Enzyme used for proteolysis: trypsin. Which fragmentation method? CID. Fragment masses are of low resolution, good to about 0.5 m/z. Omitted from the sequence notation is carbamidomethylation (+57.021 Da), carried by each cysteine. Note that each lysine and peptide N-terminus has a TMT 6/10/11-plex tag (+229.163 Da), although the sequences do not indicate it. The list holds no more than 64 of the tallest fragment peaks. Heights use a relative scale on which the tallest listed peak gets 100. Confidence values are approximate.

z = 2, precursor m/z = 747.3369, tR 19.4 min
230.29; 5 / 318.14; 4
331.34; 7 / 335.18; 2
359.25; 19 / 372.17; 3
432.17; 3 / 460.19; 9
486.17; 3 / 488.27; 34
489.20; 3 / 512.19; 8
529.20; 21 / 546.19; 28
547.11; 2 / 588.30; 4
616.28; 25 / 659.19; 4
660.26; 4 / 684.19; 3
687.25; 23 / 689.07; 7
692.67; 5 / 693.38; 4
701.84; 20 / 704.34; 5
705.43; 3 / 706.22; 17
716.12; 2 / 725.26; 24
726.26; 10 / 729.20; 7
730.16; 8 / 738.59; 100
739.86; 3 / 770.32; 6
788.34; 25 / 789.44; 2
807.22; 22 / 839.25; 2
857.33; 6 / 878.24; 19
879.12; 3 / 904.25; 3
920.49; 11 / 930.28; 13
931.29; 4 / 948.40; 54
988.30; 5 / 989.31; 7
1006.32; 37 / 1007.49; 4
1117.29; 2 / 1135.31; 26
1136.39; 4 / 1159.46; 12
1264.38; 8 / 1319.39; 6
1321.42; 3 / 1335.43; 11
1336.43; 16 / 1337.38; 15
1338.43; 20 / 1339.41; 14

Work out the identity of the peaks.
- 318.14: y2-NH3
- 335.18: y2
- 359.25: b1
- 432.17: y3-NH3
- 460.19: a2
- 488.27: b2
- 489.20: b2 M+1
- 529.20: y4-NH3
- 546.19: y4
- 547.11: y4 M+1
- 588.30: a3
- 616.28: b3
- 687.25: b4
- 706.22: y5
- 738.59: parent-H2O^2
- 770.32: b5-H2O
- 788.34: b5
- 789.44: b5 M+1
- 807.22: y6
- 878.24: y7
- 879.12: y7 M+1
- 930.28: b6-H2O
- 948.40: b6
- 988.30: y8-H2O
- 989.31: y8-NH3
- 1006.32: y8
- 1007.49: y8 M+1
- 1135.31: y9
- 1136.39: y9 M+1
- 1159.46: b8
- 1319.39: b9

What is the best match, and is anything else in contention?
{"EEQATCPNCR": "confident, 99%"}

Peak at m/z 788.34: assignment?
The m/z 788.34 peak is b5, meaning the first 5 residues (EEQAT), charge 1+.

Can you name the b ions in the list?
b1, b2, b3, b4, b5, b6, b8 and b9.

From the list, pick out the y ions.
y2, y4, y5, y6, y7, y8 and y9.